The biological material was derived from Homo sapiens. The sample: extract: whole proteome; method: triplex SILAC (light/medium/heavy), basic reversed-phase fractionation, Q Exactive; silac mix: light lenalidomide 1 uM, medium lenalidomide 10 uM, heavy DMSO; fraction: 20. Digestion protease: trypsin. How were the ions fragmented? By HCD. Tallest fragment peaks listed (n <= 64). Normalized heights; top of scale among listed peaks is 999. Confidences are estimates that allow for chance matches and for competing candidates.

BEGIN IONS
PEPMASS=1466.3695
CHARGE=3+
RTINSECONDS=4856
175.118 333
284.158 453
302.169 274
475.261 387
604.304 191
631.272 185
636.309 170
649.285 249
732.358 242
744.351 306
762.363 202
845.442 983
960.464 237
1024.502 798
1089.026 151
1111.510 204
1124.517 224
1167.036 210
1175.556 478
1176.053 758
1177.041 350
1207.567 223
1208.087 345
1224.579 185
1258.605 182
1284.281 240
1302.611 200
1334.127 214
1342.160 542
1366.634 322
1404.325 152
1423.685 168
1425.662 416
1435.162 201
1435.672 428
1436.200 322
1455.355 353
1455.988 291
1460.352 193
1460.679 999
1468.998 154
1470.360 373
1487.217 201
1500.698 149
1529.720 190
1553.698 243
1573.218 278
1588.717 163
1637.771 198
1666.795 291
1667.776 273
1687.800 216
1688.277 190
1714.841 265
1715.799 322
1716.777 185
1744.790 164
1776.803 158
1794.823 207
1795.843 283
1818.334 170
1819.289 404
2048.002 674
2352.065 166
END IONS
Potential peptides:
  STLMDTLFNTKFEGEPATHTQPGVQLQSNTYDLQESNVR - 0.99
Modifications: none | Molecular formula: C189H294N52O67S | Monoisotopic mass: 4396.0918 Da | Precursor error: -1.2 ppm | Source protein: Septin-6 (SEPTIN6, Q14141) | Position in protein: 56-94 | Taxon: Homo sapiens | Measured neutral mass: 4396.087 Da | Order not shown by the fragments: S1-L3, M4-T6, F8-N9, F12-E13, G14-E15, P16-T18, H19-T20, P22-Q25, S28-N29, S36-V38
Fragment assignments:
mz,ion
175.118,y1
475.261,y4
604.304,y5
732.358,y6
845.442,y7
960.464,y8
1224.579,y10
1425.662,y12
1553.698,y13
1666.795,y14
2048.002,y18
1024.502,y18++
1207.567,y21++
1342.160,y24++
1435.162,y26++
1573.218,y28++
1687.800,y30++
1818.334,y32++
302.169,b3
649.285,b6
762.363,b7
1124.517,b10
1111.510,b20++
1175.556,b21++
1637.771,b30++
1776.803,b32++
284.158,b3-H2O
631.272,b6-H2O
744.351,b7-H2O
1794.823,b16-NH3
1167.036,b21-NH3++
1460.352,p-H2O+++
1460.679,p-NH3+++
636.309,internal PATHTQ
1176.053,b21++ isotope
1435.672,y26++ isotope